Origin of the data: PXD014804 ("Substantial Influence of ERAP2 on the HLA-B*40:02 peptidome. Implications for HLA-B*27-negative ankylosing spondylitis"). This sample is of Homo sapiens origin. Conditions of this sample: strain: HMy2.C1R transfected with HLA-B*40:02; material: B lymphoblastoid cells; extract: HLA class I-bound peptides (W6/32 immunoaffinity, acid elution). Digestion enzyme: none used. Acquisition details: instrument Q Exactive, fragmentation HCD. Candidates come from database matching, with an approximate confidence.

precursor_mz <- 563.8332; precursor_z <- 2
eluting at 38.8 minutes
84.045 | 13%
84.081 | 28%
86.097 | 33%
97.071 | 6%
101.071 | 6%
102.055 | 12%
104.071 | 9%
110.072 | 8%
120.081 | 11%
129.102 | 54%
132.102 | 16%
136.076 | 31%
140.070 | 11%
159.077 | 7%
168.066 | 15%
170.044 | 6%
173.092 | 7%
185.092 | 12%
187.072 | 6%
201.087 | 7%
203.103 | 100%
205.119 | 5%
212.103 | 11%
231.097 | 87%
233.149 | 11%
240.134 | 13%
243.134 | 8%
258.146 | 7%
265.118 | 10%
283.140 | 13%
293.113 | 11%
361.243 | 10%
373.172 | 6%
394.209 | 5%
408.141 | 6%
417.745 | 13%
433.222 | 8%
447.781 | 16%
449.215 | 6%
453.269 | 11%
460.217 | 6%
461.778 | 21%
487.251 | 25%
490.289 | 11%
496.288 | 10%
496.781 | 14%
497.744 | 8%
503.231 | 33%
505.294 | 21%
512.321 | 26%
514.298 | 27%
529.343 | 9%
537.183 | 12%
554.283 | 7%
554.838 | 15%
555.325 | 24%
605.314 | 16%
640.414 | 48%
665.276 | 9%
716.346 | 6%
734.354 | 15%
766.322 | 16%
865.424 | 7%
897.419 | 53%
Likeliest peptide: RELLKPNASV, 0.90
Modifications: none; Elemental formula: C49H87N15O15; Calculated mass: 1125.6506 Da; Error: +1.1 ppm; Intensity explained: 30%; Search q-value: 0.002; Source protein: 26S proteasome regulatory subunit 6B (PSMC4, P43686); Observed mass: 1125.652 Da
Peak assignments: 205.119 y2; 487.251 y5; 512.321 b4; 640.414 b5; 461.778 b8++; 505.294 b9++; 258.146 y3-H2O; 373.172 y4-NH3; 417.745 b7-NH3++; 453.269 b8-NH3++; 496.288 b9-H2O++; 496.781 b9-NH3++; 555.325 p-NH3++; 283.140 internal-PNA; 84.045 imm(E-H2O); 84.081 imm(K-NH3); 86.097 imm(L/I); 102.055 imm(E)
Another precursor seems to contribute: TEYEDEKTL/2 at m/z 564.26, with 132.102 y1; 231.097 b2; 233.149 y2; 361.243 y3; 490.289 y4; 605.314 y5; 734.354 y6; 897.419 y7